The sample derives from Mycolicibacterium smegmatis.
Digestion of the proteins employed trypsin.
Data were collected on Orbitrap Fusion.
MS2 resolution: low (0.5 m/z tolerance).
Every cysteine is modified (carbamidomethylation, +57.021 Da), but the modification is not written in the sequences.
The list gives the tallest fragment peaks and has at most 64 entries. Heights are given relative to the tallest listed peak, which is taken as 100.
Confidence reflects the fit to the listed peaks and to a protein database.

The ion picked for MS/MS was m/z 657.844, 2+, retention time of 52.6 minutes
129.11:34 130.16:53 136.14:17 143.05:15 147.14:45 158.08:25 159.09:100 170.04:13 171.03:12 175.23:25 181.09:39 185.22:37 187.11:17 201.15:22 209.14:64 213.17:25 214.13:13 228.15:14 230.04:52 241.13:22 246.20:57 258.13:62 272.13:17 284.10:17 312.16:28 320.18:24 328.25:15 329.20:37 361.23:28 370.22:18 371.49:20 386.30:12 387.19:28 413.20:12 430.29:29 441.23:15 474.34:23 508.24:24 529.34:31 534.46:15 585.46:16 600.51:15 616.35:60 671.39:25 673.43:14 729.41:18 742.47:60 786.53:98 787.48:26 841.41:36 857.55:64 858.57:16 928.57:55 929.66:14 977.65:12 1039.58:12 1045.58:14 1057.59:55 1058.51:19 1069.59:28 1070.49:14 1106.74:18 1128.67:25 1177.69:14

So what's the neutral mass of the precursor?
That works out to 1313.673 Da: (m/z − 1.00728) × 2.

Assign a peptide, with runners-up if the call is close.
WAEAAGISVTPGR, 99%

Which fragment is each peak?
175.23 is y1 +R, 329.20 is y3 +PG, 430.29 is y4 +T, 616.35 is y6 +SV, 729.41 is y7 +I, 786.53 is y8 +G, 857.55 is y9 +A, 928.57 is y10 +A, 1057.59 is y11 +E, 1128.67 is y12 +A, 258.13 is b2 +WA, 387.19 is b3 +E, 312.16 is y3-NH3, 413.20 is y4-NH3, 1039.58 is y11-H2O, 230.04 is a2, 671.39 is a7, 529.34 is y5 or b5, 787.48 is y8+i, 858.57 is y9+i, 929.66 is y10+i, 1058.51 is y11+i

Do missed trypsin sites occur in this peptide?
There are none.

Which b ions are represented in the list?
b2 and b3.